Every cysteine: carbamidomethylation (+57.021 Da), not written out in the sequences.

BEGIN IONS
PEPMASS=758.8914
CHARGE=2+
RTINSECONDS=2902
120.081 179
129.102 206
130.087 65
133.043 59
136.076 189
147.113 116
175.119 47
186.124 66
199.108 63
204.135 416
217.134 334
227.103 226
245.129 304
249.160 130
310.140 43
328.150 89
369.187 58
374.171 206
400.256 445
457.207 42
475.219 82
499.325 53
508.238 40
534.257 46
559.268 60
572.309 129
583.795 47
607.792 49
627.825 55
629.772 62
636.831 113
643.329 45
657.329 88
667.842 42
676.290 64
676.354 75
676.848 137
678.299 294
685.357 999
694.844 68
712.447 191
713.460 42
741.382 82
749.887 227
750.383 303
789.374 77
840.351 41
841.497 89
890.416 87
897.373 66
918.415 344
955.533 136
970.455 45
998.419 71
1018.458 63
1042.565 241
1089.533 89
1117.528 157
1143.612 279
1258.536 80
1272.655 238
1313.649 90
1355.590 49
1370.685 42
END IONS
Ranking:
1) FPETSNEGRVPVGK	very high
Elemental formula: C66H105N19O22; Precursor mass error: +0.1 ppm; Explained intensity: 76%; Bonds covered: 12 of 13; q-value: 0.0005; Precursor neutral mass: 1515.768 Da; Termini: one end was not made by the enzyme
Assignments: [(120.081, "F immonium"), (129.102, "y1-H2O"), (130.087, "y1-NH3"), (147.113, "y1"), (186.124, "y2-H2O"), (199.108, "internal PE-CO"), (204.135, "y2"), (217.134, "a2"), (227.103, "internal PE"), (245.129, "b2"), (310.140, "internal PET-H2O"), (328.150, "internal PET"), (374.171, "b3"), (400.256, "y4"), (457.207, "b4-H2O"), (475.219, "b4"), (499.325, "y5"), (559.268, "b10++"), (572.309, "y11++"), (607.792, "b11++"), (627.825, "y12-H2O++"), (636.831, "y12++"), (657.329, "b12++"), (676.290, "b6"), (676.354, "y13-H2O++"), (676.848, "y13-NH3++"), (685.357, "y13++"), (712.447, "y7"), (749.887, "prec-H2O++"), (750.383, "prec-NH3++"), (841.497, "y8"), (955.533, "y9"), (1018.458, "b9"), (1042.565, "y10"), (1089.533, "a10"), (1117.528, "b10"), (1143.612, "y11"), (1272.655, "y12"), (1313.649, "b12")]

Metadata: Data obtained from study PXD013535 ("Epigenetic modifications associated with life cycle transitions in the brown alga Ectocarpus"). The sample analysed here came from Ectocarpus siliculosus. Proteins were cut into peptides with trypsin. Mass spectrometer Q Exactive HF-X, fragmentation HCD.